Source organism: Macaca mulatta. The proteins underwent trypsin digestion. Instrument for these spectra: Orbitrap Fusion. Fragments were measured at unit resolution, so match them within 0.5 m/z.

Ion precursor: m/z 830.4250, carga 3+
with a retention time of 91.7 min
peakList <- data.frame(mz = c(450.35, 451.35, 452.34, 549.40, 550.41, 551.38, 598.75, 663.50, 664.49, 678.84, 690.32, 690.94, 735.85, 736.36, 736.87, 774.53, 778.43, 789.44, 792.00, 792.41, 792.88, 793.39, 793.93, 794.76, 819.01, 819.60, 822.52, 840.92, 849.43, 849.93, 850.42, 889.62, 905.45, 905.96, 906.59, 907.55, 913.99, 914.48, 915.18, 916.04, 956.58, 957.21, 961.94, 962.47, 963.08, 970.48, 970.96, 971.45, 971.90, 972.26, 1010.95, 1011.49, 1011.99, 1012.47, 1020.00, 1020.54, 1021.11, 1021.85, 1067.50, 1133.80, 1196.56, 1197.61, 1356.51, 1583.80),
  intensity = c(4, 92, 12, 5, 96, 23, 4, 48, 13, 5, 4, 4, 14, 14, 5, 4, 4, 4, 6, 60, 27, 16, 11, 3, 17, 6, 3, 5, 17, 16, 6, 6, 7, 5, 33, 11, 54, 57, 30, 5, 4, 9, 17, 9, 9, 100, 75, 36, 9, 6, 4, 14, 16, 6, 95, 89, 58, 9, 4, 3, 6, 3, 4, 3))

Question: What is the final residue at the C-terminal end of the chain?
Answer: K (lysine).

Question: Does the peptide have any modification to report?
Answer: Yes, the peptide has a TMTpro tag on the N-terminus, carbamidomethylation on C8 and a TMTpro tag on K15.

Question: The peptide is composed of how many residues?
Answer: 15 residues long.

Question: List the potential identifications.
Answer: (tmtpro)-HMSEFMEC(cam)NLNELVK(tmtpro)
Match probability: 99%

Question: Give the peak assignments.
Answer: 451.35 -> y1, 452.34 -> y1 isotope, 550.41 -> y2, 551.38 -> y2 isotope, 598.75 -> b7++, 663.50 -> y3, 664.49 -> y3 isotope, 678.84 -> b8++, 735.85 -> b9++, 774.53 -> y4-H2O, 789.44 -> b4, 792.41 -> b10++ or y4, 849.43 -> b11++, 889.62 -> y5-NH3, 906.59 -> y5, 907.55 -> y5 isotope, 913.99 -> b12++, 970.48 -> b13++, 1010.95 -> b14-H2O++, 1020.00 -> b14++, 1067.50 -> b6, 1133.80 -> y7, 1196.56 -> b7, 1197.61 -> b7 isotope, 1356.51 -> b8, 1583.80 -> b10

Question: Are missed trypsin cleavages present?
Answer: Count: 0.